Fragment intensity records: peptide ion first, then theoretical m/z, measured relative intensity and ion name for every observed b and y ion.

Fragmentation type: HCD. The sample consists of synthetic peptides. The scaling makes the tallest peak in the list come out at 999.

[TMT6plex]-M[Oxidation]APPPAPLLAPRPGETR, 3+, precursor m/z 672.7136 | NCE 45
175.1190 Th / 579 (y1)
276.1666 Th / 999 (y2)
280.1454 Th / 20 (y5^2)
377.2056 Th / 350 (b1)
406.7223 Th / 50 (y7^2)
442.2408 Th / 40 (y8^2)
448.2427 Th / 589 (b2)
462.2307 Th / 20 (y4)
498.7829 Th / 30 (y9^2)
545.2955 Th / 70 (b3)
555.3250 Th / 30 (y10^2)
559.2834 Th / 380 (y5)
603.8513 Th / 230 (y11^2)
687.8962 Th / 320 (y13^2)
736.4226 Th / 490 (y14^2)
784.9490 Th / 210 (y15^2)
810.4381 Th / 160 (b6)
812.4373 Th / 70 (y7)
820.4676 Th / 60 (y16^2)
883.4744 Th / 50 (y8)
996.5585 Th / 30 (y9)
1020.5750 Th / 10 (b8)
1109.6426 Th / 20 (y10)
1206.6953 Th / 120 (y11)
1277.7324 Th / 50 (y12)
1374.7852 Th / 130 (y13)
1471.8380 Th / 80 (y14)

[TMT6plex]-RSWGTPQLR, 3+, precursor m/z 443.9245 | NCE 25
175.1190 Th / 482 (y1)
193.6393 Th / 106 (b1^2)
237.1553 Th / 153 (b2^2)
257.1608 Th / 353 (y4^2)
288.2030 Th / 35 (y2)
307.6847 Th / 188 (y5^2)
330.1950 Th / 47 (b3^2)
358.7057 Th / 82 (b4^2)
409.2296 Th / 329 (b5^2)
416.2616 Th / 59 (y3)
513.3143 Th / 729 (y4)
521.7852 Th / 999 (b7^2)
578.3273 Th / 552 (b8^2)
614.3621 Th / 106 (y5)
671.3835 Th / 153 (y6)
817.4518 Th / 35 (b5)
857.4628 Th / 129 (y7)
944.4948 Th / 47 (y8)
1042.5631 Th / 47 (b7)

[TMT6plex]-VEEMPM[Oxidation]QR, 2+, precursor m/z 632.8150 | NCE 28
175.1190 Th / 340 (y1)
303.1775 Th / 90 (y2)
329.2386 Th / 390 (b1)
458.2812 Th / 250 (b2)
547.2657 Th / 140 (y4)
587.3238 Th / 999 (b3)
678.3062 Th / 400 (y5)
718.3643 Th / 709 (b4)
807.3488 Th / 110 (y6)
936.3914 Th / 230 (y7)
962.4525 Th / 110 (b6)
1090.5110 Th / 50 (b7)

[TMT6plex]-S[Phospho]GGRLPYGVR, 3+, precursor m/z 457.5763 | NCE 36
175.1190 Th / 749 (y1)
274.1874 Th / 20 (y2)
296.1661 Th / 320 (y5^2)
331.2088 Th / 210 (y3)
334.1599 Th / 470 (b4^2)
390.7020 Th / 80 (b5^2)
397.1686 Th / 50 (b1)
459.2694 Th / 80 (y8^2)
487.7802 Th / 200 (y9^2)
494.2722 Th / 290 (y4)
511.2115 Th / 50 (b3)
520.7600 Th / 50 (b7^2)
591.3250 Th / 999 (y5)
704.4090 Th / 300 (y6)

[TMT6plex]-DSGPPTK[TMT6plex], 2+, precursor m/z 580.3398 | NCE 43
345.1971 Th / 999 (b1)
376.2757 Th / 549 (y1)
432.2292 Th / 549 (b2)
477.3234 Th / 150 (y2)
489.2506 Th / 789 (b3)
574.3762 Th / 420 (y3)
586.3034 Th / 320 (b4)
671.4290 Th / 799 (y4)
728.4504 Th / 340 (y5)
815.4824 Th / 609 (y6)

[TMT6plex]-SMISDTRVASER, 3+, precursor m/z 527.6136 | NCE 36
175.1190 Th / 100 (y1)
317.2022 Th / 20 (b1)
391.1936 Th / 10 (y3)
409.7276 Th / 999 (y7^2)
448.2427 Th / 50 (b2)
462.2307 Th / 40 (y4)
510.7709 Th / 20 (b7^2)
561.2991 Th / 60 (y5)
648.3588 Th / 10 (b4)
703.8610 Th / 20 (b11^2)
763.3857 Th / 160 (b5)

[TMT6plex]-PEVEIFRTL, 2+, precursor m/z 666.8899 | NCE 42
132.1019 Th / 90 (y1)
233.1496 Th / 120 (y2)
389.2507 Th / 80 (y3)
456.2656 Th / 430 (b2)
536.3191 Th / 130 (y4)
550.8187 Th / 120 (b7^2)
555.3340 Th / 370 (b3)
649.4032 Th / 230 (y5)
684.3766 Th / 999 (b4)
778.4457 Th / 60 (y6)
797.4606 Th / 450 (b5)
877.5142 Th / 210 (y7)
944.5291 Th / 120 (b6)
1006.5568 Th / 40 (y8)

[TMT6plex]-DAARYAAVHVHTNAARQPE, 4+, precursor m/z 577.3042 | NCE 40
148.0604 Th / 40 (y1)
245.1132 Th / 180 (y2)
322.1899 Th / 60 (b4^2)
345.1971 Th / 80 (b1)
395.5506 Th / 50 (b9^3)
416.2343 Th / 40 (b2)
439.2401 Th / 40 (b6^2)
474.2597 Th / 50 (b11^3)
474.7587 Th / 190 (b7^2)
487.2714 Th / 30 (b3)
507.9423 Th / 20 (b12^3)
512.2520 Th / 120 (y9^2)
524.2928 Th / 509 (b8^2)
529.2729 Th / 40 (y4)
545.9566 Th / 40 (b13^3)
569.6357 Th / 40 (b14^3)
592.8223 Th / 999 (b9^2)
593.3147 Th / 609 (b15^3)
600.3100 Th / 80 (y5)
630.3156 Th / 10 (y11^2)
642.3565 Th / 210 (b10^2)
645.3484 Th / 20 (b16^3)
654.6733 Th / 10 (y18^3)
671.3471 Th / 120 (y6)
715.3684 Th / 10 (y13^2)
750.8870 Th / 10 (y14^2)
761.4099 Th / 10 (b12^2)
785.3900 Th / 250 (y7)
886.4377 Th / 340 (y8)
889.4684 Th / 10 (b15^2)
948.5101 Th / 40 (b7)
1023.4966 Th / 90 (y9)
1047.5785 Th / 130 (b8)

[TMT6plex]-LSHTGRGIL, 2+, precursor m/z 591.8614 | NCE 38
132.1019 Th / 69 (y1)
334.7001 Th / 138 (b4^2)
343.2543 Th / 723 (b1)
363.2108 Th / 69 (b5^2)
420.7379 Th / 172 (y8^2)
430.2863 Th / 344 (b2)
441.2614 Th / 896 (b6^2)
469.7721 Th / 379 (b7^2)
515.3300 Th / 172 (y5)
526.3141 Th / 413 (b8^2)
567.3452 Th / 413 (b3)
616.3777 Th / 310 (y6)
668.3929 Th / 172 (b4)
725.4144 Th / 103 (b5)
753.4366 Th / 310 (y7)
840.4686 Th / 999 (y8)

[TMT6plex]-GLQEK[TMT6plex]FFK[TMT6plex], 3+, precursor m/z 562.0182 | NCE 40
287.1917 Th / 809 (b1)
376.2757 Th / 999 (y1)
400.2757 Th / 659 (b2)
507.8210 Th / 320 (b5^2)
514.3389 Th / 440 (y4^2)
523.3442 Th / 679 (y2)
528.3343 Th / 470 (b3)
578.8602 Th / 230 (y5^2)
581.3552 Th / 310 (b6^2)
642.8895 Th / 270 (y6^2)
654.8895 Th / 190 (b7^2)
657.3769 Th / 519 (b4)
670.4125 Th / 689 (y3)
699.4315 Th / 150 (y7^2)
1014.6348 Th / 40 (b5)
1027.6704 Th / 60 (y4)
1156.7130 Th / 50 (y5)
1161.7032 Th / 20 (b6)

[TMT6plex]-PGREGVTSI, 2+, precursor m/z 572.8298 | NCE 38
132.1019 Th / 367 (y1)
219.1339 Th / 999 (y2)
320.1816 Th / 184 (y3)
335.1977 Th / 265 (b4^2)
363.7084 Th / 173 (b5^2)
384.2444 Th / 71 (b2)
413.2426 Th / 235 (b6^2)
463.7665 Th / 520 (b7^2)
476.2715 Th / 92 (y5)
507.2825 Th / 897 (b8^2)
540.3455 Th / 51 (b3)
818.4366 Th / 133 (y8)
825.4780 Th / 184 (b6)
926.5257 Th / 112 (b7)

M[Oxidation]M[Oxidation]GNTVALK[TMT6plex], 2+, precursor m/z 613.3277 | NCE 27
295.0781 Th / 290 (b2)
352.0995 Th / 70 (b3)
376.2757 Th / 440 (y1)
466.1425 Th / 190 (b4)
489.3598 Th / 400 (y2)
539.8101 Th / 30 (y8^2)
560.3969 Th / 999 (y3)
567.1901 Th / 100 (b5)
659.4653 Th / 350 (y4)
666.2585 Th / 110 (b6)
737.2957 Th / 40 (b7)
760.5130 Th / 230 (y5)
850.3798 Th / 20 (b8)
874.5559 Th / 90 (y6)
931.5774 Th / 270 (y7)